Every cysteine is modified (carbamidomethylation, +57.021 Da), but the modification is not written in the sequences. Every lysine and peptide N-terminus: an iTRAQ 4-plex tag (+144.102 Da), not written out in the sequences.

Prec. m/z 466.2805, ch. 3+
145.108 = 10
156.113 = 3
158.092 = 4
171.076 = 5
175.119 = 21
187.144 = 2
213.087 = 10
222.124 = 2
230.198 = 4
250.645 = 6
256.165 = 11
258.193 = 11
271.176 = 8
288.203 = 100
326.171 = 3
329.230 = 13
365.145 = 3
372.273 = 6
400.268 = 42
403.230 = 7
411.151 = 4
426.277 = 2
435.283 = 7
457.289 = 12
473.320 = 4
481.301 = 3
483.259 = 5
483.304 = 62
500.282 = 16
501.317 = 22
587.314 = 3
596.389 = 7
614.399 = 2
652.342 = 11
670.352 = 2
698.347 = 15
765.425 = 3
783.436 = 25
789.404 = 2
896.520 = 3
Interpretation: IAATILT(-h2o)SPDLR
Match confidence: 0.85
Modified residues: dehydration on T7; Elemental formula: C60[13C]3H109N16[15N]O18; Error: -0.8 ppm; Share of listed intensity explained: 86%; Bond coverage: 11 of 11; Organism: Mus musculus; Order not shown by the fragments: none
Peak annotations:
ion	m/z
intact tag	145.108
y1-NH3+	158.092
internal T(-h2o)S	171.076
y1+	175.119
internal PD	213.087
a1+	230.198
y4++	250.645
b1+	258.193
y2-NH3+	271.176
y2+	288.203
internal PDL	326.171
b2+	329.230
a3+	372.273
b3+	400.268
y3+	403.230
a4+	473.320
y4-NH3+	483.259
b4-H2O+	483.304
y4+	500.282
b4+	501.317
y5+	587.314
b5-H2O+	596.389
b5+	614.399
y6-H2O+	652.342
y6+	670.352
y7-H2O+	765.425
y7+	783.436
y8+	896.520

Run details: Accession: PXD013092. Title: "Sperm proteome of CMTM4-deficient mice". The material is from Mus musculus. Sample conditions: material: sperm; itraq mix: Cmtm4 knockout and wild type. The enzyme used for digestion was trypsin. Data were collected on Q Exactive.